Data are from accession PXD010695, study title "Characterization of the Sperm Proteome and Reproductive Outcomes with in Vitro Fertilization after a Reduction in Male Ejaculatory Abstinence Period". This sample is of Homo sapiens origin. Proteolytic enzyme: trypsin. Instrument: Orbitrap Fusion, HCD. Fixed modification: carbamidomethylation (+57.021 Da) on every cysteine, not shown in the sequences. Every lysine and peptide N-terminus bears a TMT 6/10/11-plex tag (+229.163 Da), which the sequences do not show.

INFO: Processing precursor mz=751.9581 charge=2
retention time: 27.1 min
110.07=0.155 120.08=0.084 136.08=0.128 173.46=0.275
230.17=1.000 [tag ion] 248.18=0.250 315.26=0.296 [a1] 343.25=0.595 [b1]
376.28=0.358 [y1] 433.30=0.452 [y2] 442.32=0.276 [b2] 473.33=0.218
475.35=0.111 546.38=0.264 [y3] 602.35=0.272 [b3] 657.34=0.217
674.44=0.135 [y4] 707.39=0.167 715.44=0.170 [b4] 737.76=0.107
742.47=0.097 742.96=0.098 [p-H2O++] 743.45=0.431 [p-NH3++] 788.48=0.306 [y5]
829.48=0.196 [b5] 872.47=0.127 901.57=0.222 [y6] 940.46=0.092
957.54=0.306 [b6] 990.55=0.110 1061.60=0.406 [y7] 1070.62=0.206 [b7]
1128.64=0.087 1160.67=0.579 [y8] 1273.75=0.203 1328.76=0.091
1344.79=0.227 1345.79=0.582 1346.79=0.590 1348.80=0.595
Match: IVCLNQLGK
Probability: 99%
Modifications: only the fixed ones; Explained intensity: 59%; Bond coverage: 8 of 8; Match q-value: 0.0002; Protein: Ankyrin and armadillo repeat-containing protein (ANKAR, Q7Z5J8); Position in protein: 1414-1422; Protein's organism: Homo sapiens; Order not shown by the fragments: none